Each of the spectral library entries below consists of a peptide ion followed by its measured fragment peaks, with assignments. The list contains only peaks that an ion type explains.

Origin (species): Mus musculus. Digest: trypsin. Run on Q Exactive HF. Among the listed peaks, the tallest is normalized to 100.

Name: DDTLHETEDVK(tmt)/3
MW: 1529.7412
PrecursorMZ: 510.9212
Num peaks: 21
203.066 11 a2
223.155 3 internal LH-CO
230.170 43 whole tag
231.061 9 b2
239.114 5 internal HE-CO
249.098 6 internal HE-H2O
251.150 10 internal LH
267.109 20 internal HE
314.098 6 b3-H2O
332.109 5 b3
350.146 4 internal HET-H2O
352.198 7 internal TLH
368.157 3 internal HET
376.276 100 y1
380.193 4 internal LHE
475.344 26 y2
554.257 3 a5
582.252 7 b5
590.371 15 y3
711.294 4 b6
820.463 3 y5
Estimated confidence: very strong

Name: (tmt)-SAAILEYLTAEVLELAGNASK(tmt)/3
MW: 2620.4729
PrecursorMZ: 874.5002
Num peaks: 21
136.076 55 Y immonium
173.092 9 internal TA
197.129 7 internal LT-H2O
201.087 6 internal AE
215.139 7 internal LT
230.170 40 whole tag
243.134 10 internal LE
302.134 11 internal TAE
376.276 29 y1
459.276 16 b3
463.308 36 y2
534.345 19 y3
572.361 34 b4
648.388 10 y4
685.445 27 b5
705.409 44 y5
776.447 24 y6
814.487 100 b6
889.530 11 y7
977.551 40 b7
1090.635 17 b8
Estimated confidence: very strong

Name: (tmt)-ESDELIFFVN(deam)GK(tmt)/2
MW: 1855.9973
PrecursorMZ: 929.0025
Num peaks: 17
120.081 20 F immonium
230.170 100 whole tag
331.218 21 a1
359.212 10 b1
376.276 29 y1
433.297 38 y2
548.325 8 y3
561.272 27 b3
647.392 5 y4
662.319 8 a4
690.314 39 b4
775.403 10 a5
794.460 5 y5
803.398 27 b5
916.482 16 b6
941.529 8 y6
1063.548 5 b7
Estimated confidence: very strong